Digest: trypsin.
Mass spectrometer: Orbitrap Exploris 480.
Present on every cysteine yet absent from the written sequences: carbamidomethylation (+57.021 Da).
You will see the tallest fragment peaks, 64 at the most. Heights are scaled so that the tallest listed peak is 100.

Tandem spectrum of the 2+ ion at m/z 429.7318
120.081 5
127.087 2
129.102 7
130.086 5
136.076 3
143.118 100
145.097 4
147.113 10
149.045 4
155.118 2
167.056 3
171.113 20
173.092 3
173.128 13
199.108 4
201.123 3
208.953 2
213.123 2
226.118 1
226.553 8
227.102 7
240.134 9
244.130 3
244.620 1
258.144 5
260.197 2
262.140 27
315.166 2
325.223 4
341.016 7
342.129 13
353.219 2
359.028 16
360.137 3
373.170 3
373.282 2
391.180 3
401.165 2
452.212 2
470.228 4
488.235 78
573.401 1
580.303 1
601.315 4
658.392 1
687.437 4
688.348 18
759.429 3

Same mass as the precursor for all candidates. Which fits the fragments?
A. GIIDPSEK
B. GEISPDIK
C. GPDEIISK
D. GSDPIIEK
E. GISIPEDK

Result: E, GISIPEDK.

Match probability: 0.99
Assigned peaks:
129.102  y1-H2O
130.086  y1-NH3
143.118  a2
147.113  y1
171.113  b2
173.128  internal IS-CO
199.108  internal PE-CO
201.123  internal IS
227.102  internal PE
240.134  b3-H2O
244.130  y2-H2O
244.620  y4++
258.144  b3
262.140  y2
342.129  internal PED
353.219  b4-H2O
373.170  y3-H2O
391.180  y3
470.228  y4-H2O
488.235  y4
601.315  y5
688.348  y6